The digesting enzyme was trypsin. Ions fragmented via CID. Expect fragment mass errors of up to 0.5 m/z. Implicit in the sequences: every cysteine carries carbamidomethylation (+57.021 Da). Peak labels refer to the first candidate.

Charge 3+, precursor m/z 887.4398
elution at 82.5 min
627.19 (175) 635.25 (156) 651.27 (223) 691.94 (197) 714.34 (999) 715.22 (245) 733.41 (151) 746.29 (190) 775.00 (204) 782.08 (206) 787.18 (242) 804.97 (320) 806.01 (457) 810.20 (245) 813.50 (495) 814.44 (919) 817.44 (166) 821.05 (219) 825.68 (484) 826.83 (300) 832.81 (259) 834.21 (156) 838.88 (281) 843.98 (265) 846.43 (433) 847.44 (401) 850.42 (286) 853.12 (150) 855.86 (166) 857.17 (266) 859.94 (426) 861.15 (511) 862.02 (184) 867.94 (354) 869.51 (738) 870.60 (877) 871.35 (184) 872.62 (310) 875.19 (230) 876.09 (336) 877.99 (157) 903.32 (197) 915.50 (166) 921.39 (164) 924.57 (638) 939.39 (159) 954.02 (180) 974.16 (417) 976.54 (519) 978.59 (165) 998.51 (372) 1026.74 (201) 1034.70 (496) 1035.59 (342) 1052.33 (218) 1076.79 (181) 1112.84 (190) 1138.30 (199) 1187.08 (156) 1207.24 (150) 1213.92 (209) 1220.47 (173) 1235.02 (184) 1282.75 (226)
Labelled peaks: y5 at 627.19 | y6 at 714.34 | y7 at 813.50 | y8 at 976.54 | y10 at 1220.47 | y14++ at 870.60 | y18++ at 1026.74 | b10 at 921.39 | b11 at 1034.70 | b17++ at 924.57 | b18++ at 974.16 | b22++ at 1187.08 | y6 iso1 at 715.22 | b11 iso1 at 1035.59
ID: IFGGSFGGPTLYENPFYVSPNQIR - 90%
Mods: none | Calculated monoisotopic mass: 2659.3071 Da | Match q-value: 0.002 | Measured neutral mass: 2659.298 Da | Residues whose order the peaks leave open: I1-F6, G7-T10, Y12-N14, P15-F16, P20-Q22, I23-R24